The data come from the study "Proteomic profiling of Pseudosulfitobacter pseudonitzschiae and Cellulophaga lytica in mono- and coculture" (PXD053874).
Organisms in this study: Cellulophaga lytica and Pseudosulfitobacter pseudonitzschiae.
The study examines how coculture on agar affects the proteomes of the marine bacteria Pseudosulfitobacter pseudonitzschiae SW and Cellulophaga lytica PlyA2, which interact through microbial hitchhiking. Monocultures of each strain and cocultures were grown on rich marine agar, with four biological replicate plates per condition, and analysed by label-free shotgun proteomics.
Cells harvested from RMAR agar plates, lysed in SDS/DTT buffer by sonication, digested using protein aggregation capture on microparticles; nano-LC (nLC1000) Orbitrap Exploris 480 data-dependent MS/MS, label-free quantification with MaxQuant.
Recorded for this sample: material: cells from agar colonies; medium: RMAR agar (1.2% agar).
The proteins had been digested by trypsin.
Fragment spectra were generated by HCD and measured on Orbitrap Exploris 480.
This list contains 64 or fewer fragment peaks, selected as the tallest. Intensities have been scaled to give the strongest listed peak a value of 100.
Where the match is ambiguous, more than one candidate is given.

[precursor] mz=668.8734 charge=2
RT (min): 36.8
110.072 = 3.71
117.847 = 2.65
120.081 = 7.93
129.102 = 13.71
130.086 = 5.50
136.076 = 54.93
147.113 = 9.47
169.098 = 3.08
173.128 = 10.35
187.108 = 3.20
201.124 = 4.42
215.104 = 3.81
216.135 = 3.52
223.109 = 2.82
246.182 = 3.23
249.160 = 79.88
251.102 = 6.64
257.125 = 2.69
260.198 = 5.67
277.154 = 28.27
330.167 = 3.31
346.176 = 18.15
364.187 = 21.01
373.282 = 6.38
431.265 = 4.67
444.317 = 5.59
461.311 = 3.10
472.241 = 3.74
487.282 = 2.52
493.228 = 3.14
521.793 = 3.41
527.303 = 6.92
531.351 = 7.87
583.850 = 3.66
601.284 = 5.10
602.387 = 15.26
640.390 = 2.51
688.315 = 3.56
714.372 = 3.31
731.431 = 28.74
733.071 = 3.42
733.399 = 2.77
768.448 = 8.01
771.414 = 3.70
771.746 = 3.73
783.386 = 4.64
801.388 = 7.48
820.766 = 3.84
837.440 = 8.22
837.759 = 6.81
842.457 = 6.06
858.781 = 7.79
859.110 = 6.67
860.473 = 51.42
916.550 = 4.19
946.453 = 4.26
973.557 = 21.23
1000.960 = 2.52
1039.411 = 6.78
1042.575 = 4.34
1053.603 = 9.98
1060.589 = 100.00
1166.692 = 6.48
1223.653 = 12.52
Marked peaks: [(147.113, "y1"), (260.198, "y2"), (373.282, "y3"), (444.317, "y4"), (531.351, "y5"), (602.387, "y6"), (731.431, "y7"), (860.473, "y8"), (973.557, "y9"), (487.282, "y9 2+"), (1060.589, "y10"), (1223.653, "y11"), (277.154, "b2"), (364.187, "b3"), (129.102, "y1-H2O"), (130.086, "y1-NH3"), (842.457, "y8-H2O"), (1042.575, "y10-H2O"), (521.793, "y10-H2O 2+"), (346.176, "b3-H2O"), (946.453, "b9-H2O"), (249.160, "a2"), (173.128, "SL-CO internal"), (201.124, "SL internal"), (223.109, "YS-CO internal"), (251.102, "YS internal"), (330.167, "SLE internal"), (493.228, "YSLE internal"), (136.076, "imm. Y")]
Rank 1: LYSLEEASALIK, 99%
Matched intensity: 76%; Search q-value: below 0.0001; Taxon: Cellulophaga lytica
Likely co-fragmented peptide: VDM[Oxidation]DSRDFGVGAQILHDLNISKVK/4 at m/z 669.09, with b2 215.104, y2 246.182, y4 461.311, y8 916.550, b9 1039.411, y9 1053.603, y10 1166.692